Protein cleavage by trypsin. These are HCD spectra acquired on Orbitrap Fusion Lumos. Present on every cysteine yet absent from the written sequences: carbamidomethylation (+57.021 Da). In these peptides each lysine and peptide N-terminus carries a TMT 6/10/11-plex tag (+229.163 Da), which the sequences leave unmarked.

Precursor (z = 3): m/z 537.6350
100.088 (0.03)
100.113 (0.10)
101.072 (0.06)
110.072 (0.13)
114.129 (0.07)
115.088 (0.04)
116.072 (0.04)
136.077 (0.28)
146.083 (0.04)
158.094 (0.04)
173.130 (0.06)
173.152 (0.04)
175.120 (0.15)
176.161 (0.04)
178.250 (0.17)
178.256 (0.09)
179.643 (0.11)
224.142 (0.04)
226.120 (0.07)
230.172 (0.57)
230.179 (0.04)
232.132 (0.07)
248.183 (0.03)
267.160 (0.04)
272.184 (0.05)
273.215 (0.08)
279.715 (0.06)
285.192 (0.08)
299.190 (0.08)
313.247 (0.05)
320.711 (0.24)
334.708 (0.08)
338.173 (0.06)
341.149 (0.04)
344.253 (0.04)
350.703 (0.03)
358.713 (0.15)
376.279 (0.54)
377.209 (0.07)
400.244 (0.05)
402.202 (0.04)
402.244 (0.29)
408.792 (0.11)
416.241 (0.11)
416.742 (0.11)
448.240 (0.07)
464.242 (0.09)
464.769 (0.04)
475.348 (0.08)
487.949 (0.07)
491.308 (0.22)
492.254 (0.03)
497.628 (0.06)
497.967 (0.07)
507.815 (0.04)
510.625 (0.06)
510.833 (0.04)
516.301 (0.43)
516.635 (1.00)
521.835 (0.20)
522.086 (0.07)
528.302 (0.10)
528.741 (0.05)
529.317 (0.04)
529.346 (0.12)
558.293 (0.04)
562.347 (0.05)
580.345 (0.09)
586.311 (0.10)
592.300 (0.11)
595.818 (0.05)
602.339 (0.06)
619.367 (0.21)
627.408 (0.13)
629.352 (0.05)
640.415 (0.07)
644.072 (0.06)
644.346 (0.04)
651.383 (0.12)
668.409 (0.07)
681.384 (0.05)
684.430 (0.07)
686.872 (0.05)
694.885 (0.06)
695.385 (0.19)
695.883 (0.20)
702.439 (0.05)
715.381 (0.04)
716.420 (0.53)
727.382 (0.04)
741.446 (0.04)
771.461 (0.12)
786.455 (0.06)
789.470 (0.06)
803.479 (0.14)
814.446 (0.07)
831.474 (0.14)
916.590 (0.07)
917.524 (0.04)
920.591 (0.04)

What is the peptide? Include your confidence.
1. RM[Oxidation]QAYPQDK (confidence 95%)

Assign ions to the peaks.
376.279,y1
491.308,y2
619.367,y3
716.420,y4
358.713,y4++
267.160,b2++
448.240,b5++
602.339,y3-NH3
644.346,b3-NH3
668.409,b4-CH4SO
715.381,b4-NH3
831.474,b5-CH4SO
516.301,prec-CH4SO+++
341.149,int PQD
101.072,imm(Q)
136.077,imm(Y)
230.172,cleaved tag

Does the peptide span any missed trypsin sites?
The enzyme failed to cut after R1, giving a count of 1.

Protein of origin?
Ferredoxin (Dhaf_3403, B8FPI9), residues 223 to 231.